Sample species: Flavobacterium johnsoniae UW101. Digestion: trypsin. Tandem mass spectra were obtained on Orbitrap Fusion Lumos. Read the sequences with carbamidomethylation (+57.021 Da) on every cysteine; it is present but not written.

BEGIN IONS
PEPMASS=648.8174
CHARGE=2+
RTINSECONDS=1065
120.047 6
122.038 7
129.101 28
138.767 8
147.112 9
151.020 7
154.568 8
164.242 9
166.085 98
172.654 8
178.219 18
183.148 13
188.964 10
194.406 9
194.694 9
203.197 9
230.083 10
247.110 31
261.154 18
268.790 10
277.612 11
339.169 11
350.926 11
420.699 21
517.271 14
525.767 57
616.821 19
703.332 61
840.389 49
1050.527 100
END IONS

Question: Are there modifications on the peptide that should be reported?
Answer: Yes, report oxidation on M2.

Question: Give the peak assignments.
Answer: 147.11 = y1, 261.15 = y2, 517.27 = y5, 703.33 = y7, 840.39 = y8, 420.70 = y8++, 1050.53 = y10, 525.77 = y10++, 247.11 = b2, 129.10 = y1-H2O, 616.82 = p-CH4SO++

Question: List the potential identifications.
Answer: VM[Oxidation]PLHGEGAQNK (confidence 99%)

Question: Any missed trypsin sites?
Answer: No missed sites.